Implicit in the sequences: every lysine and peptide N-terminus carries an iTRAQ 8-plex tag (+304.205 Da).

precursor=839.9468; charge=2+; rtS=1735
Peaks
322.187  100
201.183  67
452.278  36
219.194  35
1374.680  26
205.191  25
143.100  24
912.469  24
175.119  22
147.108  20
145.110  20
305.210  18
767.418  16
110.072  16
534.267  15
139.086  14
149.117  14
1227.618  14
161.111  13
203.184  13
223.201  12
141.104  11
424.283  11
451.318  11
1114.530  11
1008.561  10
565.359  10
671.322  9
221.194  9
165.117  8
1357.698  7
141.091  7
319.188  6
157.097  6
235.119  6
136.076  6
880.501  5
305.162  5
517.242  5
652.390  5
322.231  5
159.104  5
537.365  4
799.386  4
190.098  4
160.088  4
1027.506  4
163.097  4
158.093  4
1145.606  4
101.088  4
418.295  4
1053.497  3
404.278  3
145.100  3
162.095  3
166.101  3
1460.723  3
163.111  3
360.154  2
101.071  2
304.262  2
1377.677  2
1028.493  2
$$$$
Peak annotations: 175.119: y1 +R, 322.187: y2 +F, 534.267: y4 +PD, 671.322: y5 +H, 799.386: y6 +Q, 912.469: y7 +L, 1027.506: y8 +D, 1114.530: y9 +S, 1227.618: y10 +L, 452.278: b1 +F, 565.359: b2 +L, 652.390: b3 +S, 767.418: b4 +D, 880.501: b5 +L, 1008.561: b6 +Q, 1145.606: b7 +H, 1357.698: b9 +PD, 158.093: y1-NH3, 305.162: y2-NH3, 517.242: y4-NH3, 424.283: a1, 537.365: a2, 235.119: int HP, 360.154: int PDF, 101.071: Q immonium, 110.072: H immonium, 305.210: whole tag
Proposed peptide: FLSDLQHPDFR - 99%
Modified residues: only the fixed ones; Molecular formula: C70[13C]7H115N20[15N]O21; Theoretical neutral mass: 1677.8782 Da; Matched intensity: 48%; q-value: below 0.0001; Taxon: Acanthochromis polyacanthus; Stretches of unproven order: P8-D9

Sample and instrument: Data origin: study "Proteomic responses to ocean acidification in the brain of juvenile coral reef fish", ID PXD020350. Sample origin: Acanthochromis polyacanthus. Protease used: trypsin. The measurements were made on Q Exactive HF.